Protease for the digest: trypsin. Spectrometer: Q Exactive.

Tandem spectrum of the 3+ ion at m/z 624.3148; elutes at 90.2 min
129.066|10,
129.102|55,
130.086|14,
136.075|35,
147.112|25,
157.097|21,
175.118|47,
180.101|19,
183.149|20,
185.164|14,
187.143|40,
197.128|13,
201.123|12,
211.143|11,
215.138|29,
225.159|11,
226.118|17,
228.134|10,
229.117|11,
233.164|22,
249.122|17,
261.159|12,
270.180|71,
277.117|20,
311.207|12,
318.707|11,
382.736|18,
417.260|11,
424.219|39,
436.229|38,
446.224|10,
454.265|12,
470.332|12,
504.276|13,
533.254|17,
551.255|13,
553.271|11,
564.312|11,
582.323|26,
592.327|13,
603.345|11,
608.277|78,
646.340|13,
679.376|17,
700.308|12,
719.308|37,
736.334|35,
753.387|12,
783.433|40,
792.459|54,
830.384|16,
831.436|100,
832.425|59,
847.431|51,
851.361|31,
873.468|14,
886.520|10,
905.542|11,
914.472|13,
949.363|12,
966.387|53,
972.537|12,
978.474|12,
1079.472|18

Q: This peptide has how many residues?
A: Length: 17 residues.

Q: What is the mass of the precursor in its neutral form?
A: The neutral mass is 1869.923 Da, from (m/z − 1.00728) × 3.

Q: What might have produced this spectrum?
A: AGPLKDPLLDDQGDFNR
P(correct): 99%

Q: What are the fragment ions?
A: 608.277 [y5], 792.459 [b8], 966.387 [y8], 175.118 [y1], 436.229 [y3], 719.308 [y6-NH3], 736.334 [y6], 851.361 [y7], 582.323 [b6], 1079.472 [y9], 679.376 [b7], 226.118 [b3], 551.255 [y4], 949.363 [y8-NH3], 454.265 [PLKD internal], 564.312 [b6-H2O], 905.542 [b9], 129.066 [b2]

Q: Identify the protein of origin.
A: Unconventional myosin-VI (MYO6, A0A671USU8), residues 303 to 319.

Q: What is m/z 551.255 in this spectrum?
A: m/z: 551.255 | Ion: y4 | Description: the last 4 residues (DFNR), charge 1+

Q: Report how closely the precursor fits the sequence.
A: Against the calculated m/z of 624.3146, the error is +0.3 ppm.